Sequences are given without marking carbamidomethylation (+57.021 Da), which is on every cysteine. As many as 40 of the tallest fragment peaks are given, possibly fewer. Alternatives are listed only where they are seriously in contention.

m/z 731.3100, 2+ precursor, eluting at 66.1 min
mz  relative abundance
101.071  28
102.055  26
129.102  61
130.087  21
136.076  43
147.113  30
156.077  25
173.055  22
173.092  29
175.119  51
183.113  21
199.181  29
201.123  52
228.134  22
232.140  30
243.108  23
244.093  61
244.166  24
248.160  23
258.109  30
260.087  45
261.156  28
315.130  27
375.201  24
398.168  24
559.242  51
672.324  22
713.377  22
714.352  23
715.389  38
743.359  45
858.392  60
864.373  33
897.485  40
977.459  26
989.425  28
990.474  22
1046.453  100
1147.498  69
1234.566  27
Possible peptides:
  N[+0.9840]GAATGMDAICSHR | 99%
Modifications: deamidation on N1 | Formula: C56H92N20O22S2 | Calculated mass: 1460.6136 Da | Precursor mass error: -5.6 ppm | Bonds covered: 10 of 13 | From protein: Mucin-16 (MUC16, Q8WXI7) | Taxon: Homo sapiens | Precursor neutral mass: 1460.605 Da | Stretches of unproven order: N1-G2, C11-H13
Fragment assignments: b2 173.06, y1 175.12, b3 244.09, b4 315.13, b5-H2O 398.17, y4 559.24, y5 672.32, y6 743.36, y7 858.39, y8 989.43, y9 1046.45, y10 1147.50

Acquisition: The sample was taken from Homo sapiens. Experimental condition: strain: OVISE; material: cultured cells; genotype: ARID1A mutant with tet-inducible wild-type ARID1A; treatment: doxycycline (ARID1A induction); dose: 1 µg/ml; time: 96 h; medium: RPMI 1640 with 10% fetal calf serum. The protease here was trypsin. Fragmentation type: HCD.